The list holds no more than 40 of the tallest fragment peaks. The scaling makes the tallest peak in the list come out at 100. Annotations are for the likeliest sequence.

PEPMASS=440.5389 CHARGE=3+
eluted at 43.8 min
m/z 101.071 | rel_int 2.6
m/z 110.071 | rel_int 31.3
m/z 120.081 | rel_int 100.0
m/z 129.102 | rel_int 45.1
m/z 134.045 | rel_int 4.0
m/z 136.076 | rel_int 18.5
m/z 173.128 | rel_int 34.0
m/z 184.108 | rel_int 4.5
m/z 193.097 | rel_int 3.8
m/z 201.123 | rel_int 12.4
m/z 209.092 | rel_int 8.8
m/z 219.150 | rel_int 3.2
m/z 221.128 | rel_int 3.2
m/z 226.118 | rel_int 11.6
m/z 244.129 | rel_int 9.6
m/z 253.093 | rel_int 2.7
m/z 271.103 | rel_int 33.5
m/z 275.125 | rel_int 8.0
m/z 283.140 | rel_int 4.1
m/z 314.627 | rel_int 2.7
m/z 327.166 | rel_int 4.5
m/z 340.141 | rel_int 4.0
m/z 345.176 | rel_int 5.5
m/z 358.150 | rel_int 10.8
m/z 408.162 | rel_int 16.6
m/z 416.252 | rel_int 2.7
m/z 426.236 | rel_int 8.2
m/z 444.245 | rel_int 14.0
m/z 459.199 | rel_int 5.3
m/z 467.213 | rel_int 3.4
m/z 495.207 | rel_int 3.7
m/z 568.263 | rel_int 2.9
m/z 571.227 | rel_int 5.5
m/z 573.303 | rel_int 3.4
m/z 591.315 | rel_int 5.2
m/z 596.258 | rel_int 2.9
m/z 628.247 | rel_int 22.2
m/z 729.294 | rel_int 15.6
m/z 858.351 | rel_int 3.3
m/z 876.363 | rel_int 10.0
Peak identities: imm. H (110.071); imm. F (120.081); y1 (134.045); imm. Y (136.076); internal TV-CO (173.128); internal TV (201.123); b2-H2O (226.118); b2 (244.129); y2-H2O (253.093); y2 (271.103); internal HH (275.125); y5++ (314.627); b3-H2O (327.166); b3 (345.176); internal GYH (358.150); y3 (408.162); a4 (416.252); b4-H2O (426.236); b4 (444.245); internal TGYH (459.199); internal GYHH (495.207); y4 (571.227); b5-H2O (573.303); b5 (591.315); y5 (628.247); y6 (729.294); y7-H2O (858.351); y7 (876.363)
ID: DKTVFTGYHHD
ID confidence: 95%
Modifications: none
Formula: C59H82N16O19
Calculated monoisotopic mass: 1318.5942 Da
Cleavages seen: 9 of 10
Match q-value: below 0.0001
Protein match: Uncharacterized protein (LtaPh_2830000, A0A640KL84)
Protein positions: 159-169
Order not shown by the fragments: D1-K2

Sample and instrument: Species listed for the study: Leishmania tarentolae and Trypanosoma cruzi cruzi. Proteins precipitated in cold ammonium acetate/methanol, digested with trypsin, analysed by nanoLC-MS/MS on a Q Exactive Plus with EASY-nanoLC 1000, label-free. Digested with trypsin.